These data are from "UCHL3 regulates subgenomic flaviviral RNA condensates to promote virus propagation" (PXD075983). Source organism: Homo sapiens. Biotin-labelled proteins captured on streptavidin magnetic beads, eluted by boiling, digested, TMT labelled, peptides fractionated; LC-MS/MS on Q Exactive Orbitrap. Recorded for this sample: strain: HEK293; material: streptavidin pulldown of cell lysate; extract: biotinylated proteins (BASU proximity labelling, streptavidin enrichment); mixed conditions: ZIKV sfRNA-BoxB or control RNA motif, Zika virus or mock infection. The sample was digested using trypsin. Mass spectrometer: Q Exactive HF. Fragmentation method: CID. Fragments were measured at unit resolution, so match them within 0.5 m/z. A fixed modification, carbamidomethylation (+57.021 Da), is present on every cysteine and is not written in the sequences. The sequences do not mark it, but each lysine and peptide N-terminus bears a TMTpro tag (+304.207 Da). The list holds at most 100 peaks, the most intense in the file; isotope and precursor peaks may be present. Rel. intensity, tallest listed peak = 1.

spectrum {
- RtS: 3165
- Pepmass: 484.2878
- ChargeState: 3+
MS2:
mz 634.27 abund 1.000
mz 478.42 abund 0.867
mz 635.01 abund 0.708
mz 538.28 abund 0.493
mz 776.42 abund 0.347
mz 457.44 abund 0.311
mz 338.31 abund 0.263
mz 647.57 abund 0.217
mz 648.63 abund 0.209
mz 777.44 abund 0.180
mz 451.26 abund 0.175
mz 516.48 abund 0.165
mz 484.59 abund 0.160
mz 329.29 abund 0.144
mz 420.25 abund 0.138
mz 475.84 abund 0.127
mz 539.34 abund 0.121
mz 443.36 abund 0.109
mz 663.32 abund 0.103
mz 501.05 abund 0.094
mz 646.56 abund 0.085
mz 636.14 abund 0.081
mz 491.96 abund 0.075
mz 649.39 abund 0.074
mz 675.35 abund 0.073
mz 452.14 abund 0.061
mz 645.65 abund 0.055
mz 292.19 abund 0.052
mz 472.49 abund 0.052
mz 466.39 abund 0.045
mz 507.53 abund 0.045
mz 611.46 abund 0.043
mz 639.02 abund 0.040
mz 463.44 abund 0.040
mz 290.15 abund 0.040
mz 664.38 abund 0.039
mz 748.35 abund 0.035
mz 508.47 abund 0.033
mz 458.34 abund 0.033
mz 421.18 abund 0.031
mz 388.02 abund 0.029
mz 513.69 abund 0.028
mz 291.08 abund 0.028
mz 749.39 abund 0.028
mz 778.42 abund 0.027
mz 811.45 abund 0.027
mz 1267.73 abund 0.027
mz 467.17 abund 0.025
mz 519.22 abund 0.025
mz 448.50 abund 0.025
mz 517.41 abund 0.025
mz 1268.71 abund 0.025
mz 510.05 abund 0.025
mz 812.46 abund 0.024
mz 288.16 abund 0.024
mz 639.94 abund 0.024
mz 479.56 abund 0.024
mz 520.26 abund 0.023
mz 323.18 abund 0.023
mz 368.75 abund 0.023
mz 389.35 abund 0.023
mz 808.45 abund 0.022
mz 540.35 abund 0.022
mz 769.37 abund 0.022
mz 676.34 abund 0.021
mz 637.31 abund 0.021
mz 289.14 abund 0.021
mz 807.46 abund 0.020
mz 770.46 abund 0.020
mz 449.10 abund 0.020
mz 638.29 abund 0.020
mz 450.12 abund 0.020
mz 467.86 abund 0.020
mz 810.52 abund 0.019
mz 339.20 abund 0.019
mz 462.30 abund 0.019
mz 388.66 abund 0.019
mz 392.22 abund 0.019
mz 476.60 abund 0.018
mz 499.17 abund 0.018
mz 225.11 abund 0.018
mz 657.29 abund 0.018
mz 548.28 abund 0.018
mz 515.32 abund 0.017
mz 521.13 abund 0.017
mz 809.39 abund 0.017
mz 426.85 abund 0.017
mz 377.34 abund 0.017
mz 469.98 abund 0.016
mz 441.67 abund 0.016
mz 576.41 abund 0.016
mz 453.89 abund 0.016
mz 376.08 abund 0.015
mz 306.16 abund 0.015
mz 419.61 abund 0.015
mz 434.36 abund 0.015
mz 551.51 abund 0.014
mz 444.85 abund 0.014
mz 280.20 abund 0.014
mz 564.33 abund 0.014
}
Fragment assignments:
y1 +K	451.26
y2 +S	538.28
y3 +H	675.35
y3^2+	338.31
y7^2+	516.48
b1 +D	420.25
b2 +V	519.22
b4 +SG	663.32
b5 +L	776.42
b6^2+ +H	457.44
b7^2+ +S	501.05
b4-18^2+	323.18
parent-18^3+	478.42
b1 iso1	421.18
y1 iso1	452.14
y2 iso1	539.34
b4 iso1	664.38
y3 iso1	676.34
b5 iso1	777.44
Putative IDs:
  DVSGLHSK: confident
Modifications: only the fixed ones; Molecular formula: C51[13C]14H109N13[15N]4O19; Calculated mass: 1449.8437 Da; Precursor mass error: -1.4 ppm; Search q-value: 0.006; Protein: Kinesin-like protein KIF11 (KIF11, P52732)